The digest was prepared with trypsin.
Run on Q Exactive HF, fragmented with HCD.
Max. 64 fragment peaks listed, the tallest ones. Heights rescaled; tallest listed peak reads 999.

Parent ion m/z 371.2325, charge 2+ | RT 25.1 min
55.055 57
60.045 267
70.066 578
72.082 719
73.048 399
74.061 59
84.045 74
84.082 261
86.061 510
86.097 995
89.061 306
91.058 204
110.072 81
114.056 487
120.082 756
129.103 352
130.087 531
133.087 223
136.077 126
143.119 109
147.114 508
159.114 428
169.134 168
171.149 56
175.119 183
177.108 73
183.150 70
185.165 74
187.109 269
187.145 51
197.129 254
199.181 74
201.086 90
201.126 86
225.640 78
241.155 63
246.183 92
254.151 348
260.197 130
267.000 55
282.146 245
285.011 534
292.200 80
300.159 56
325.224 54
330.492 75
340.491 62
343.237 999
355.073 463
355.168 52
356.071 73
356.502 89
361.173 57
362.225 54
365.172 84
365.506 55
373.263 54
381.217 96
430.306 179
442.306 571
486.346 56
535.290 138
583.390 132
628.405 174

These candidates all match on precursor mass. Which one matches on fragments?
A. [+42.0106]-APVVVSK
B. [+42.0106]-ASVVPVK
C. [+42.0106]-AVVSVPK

B.

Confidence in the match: very strong
Peak identities: imm. S = 60.045; imm. P = 70.066; imm. V = 72.082; imm. K-NH3 = 84.082; a1 = 86.061; b1 = 114.056; y1-H2O = 129.103; y1-NH3 = 130.087; y1 = 147.114; b2 = 201.086; y2 = 246.183; b3-H2O = 282.146; b3 = 300.159; y3-H2O = 325.224; y3 = 343.237; parent-H2O(2+) = 362.225; b4-H2O = 381.217; y4 = 442.306; y6 = 628.405